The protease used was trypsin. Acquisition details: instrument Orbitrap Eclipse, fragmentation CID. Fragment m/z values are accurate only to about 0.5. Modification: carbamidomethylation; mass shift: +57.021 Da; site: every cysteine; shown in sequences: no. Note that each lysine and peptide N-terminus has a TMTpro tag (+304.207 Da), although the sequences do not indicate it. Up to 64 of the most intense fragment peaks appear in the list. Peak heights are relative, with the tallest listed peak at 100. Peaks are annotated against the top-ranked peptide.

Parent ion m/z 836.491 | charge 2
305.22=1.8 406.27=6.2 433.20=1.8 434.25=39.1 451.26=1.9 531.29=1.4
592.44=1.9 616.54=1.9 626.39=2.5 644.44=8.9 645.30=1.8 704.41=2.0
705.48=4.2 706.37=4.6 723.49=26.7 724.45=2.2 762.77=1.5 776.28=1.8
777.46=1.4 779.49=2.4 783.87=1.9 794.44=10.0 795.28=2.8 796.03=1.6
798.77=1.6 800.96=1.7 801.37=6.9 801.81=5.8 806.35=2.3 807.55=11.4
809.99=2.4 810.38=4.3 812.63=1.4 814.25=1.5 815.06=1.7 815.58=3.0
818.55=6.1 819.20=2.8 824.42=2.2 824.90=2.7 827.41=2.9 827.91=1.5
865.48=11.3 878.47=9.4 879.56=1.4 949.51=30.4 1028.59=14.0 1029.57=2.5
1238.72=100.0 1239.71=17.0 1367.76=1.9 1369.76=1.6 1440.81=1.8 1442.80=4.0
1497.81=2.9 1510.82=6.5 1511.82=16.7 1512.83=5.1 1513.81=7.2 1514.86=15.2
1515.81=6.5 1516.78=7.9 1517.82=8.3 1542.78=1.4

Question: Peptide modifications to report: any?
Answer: No, nothing to report.

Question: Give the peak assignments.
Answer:
- y6, 723.49
- y7 +A, 794.44
- y8 +A, 865.48
- y9 +Y, 1028.59
- y11 +PL, 1238.72
- b1 +E, 434.25
- b2 +P, 531.29
- b3 +L, 644.44
- b4 +Y, 807.55
- b5 +A, 878.47
- b6 +A, 949.51
- b10, 1369.76
- b11 +Q, 1497.81
- y6-H2O, 705.48
- y6-NH3, 706.37
- a1, 406.27
- a4, 779.49
- prec-H2O(2+), 827.41
- b3+i, 645.30
- y6+i, 724.45
- y7+i, 795.28
- b5+i, 879.56
- y11+i, 1239.71

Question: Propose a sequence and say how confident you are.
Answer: EPLYAAPPLLQR
Posterior probability: 99%

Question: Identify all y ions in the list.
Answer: y6, y7, y8, y9 and y11.

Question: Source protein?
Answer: 3-hydroxybutyryl-CoA dehydrogenase (J4032_23700, A0ABY3X0U4), residues 256 to 267 (other genes whose proteins hold it: 1).